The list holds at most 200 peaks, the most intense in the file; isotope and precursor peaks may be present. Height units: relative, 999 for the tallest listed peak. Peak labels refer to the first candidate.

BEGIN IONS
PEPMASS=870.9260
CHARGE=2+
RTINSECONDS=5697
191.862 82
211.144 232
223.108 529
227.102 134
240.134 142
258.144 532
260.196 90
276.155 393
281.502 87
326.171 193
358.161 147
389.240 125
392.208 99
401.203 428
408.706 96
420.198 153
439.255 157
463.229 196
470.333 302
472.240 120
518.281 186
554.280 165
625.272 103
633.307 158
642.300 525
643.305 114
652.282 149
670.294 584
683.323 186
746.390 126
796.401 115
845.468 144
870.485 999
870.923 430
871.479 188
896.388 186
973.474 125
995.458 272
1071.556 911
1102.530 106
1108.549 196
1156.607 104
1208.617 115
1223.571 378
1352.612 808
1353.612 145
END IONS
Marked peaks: y2 at 276.155, y3 at 389.240, y4 at 518.281, y5 at 633.307, y6 at 746.390, y7 at 845.468, y9 at 1071.556, y10 at 1208.617, b7 at 670.294, b9 at 896.388, b10 at 995.458, b11 at 1108.549, b12 at 1223.571, b13 at 1352.612, y2-H2O at 258.144, b7-H2O at 652.282, a2 at 223.108, a7 at 642.300, parent++ at 870.923, internal PE at 227.102, internal PEV at 326.171, internal IDE at 358.161, internal PEVI at 439.255, internal HPEV at 463.229, internal PEVID at 554.280, internal PEVIDE at 683.323, a7 isotope at 643.305, b13 isotope at 1353.612
Peptide: SYGGPAHPEVIDEIEK
How sure: firm
Runners-up: -
Formula: C77H117N19O27 | Theoretical neutral mass: 1739.8366 Da | Matched intensity: 70% | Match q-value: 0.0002 | From protein: Phosphoglucomutase/phosphomannomutase family protein (CT0279, Q8KFP3) | Cleavage: one end was not made by the enzyme

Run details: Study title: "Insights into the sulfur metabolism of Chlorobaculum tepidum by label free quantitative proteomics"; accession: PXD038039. The analysed material came from Chlorobaculum tepidum TLS. Experimental condition: material: whole cell lysate; time: 40 hours post incubation. Protease used: trypsin. Peptides were fragmented with HCD.